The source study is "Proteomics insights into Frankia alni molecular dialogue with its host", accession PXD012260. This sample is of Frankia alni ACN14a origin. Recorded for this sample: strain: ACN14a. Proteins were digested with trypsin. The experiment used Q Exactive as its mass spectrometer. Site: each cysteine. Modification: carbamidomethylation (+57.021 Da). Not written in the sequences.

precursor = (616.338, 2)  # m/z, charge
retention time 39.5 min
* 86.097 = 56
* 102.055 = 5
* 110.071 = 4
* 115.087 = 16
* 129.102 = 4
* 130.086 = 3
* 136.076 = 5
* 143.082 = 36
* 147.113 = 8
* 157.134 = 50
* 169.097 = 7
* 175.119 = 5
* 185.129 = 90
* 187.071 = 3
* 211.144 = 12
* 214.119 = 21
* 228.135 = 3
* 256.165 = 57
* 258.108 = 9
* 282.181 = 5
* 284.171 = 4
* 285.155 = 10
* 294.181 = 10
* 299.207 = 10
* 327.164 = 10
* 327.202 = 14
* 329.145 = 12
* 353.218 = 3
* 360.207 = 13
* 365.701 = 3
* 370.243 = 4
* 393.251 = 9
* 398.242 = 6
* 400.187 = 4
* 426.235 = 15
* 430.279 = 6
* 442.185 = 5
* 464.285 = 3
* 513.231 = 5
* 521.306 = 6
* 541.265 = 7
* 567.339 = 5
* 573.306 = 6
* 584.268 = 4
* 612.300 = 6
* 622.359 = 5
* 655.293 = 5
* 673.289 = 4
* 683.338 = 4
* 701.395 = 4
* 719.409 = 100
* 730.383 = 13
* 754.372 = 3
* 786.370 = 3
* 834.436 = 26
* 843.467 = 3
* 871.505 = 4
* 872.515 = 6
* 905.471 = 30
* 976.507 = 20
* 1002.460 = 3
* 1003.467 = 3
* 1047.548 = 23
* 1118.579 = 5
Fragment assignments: {"147.113": "y1", "294.181": "y2", "393.251": "y3", "464.285": "y4", "521.306": "y5", "622.359": "y6", "719.409": "y7", "360.207": "y7^2", "834.436": "y8", "905.471": "y9", "976.507": "y10", "1047.548": "y11", "1118.579": "y12", "185.129": "b2", "256.165": "b3", "327.202": "b4", "398.242": "b5", "129.102": "y1-H2O", "130.086": "y1-NH3", "701.395": "y7-H2O", "157.134": "a2", "299.207": "a4", "370.243": "a5", "115.087": "internal-AA-CO", "143.082": "internal-AA", "187.071": "internal-AD", "214.119": "internal-AAA", "228.135": "internal-GAV", "258.108": "internal-AAD", "285.155": "internal-AAAA", "327.164": "internal-PTGA", "329.145": "internal-AAAD", "426.235": "internal-PTGAV", "573.306": "internal-PTGAVF", "86.097": "imm. L/I"}
Potential peptides: {"LAAAADPTGAVFK": 0.99}
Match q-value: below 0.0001
From protein: Hydroxylase (FRAAL0383, Q0RTN9)
Protein positions: 239-251
Precursor neutral mass: 1230.661 Da
Stretches of unproven order: none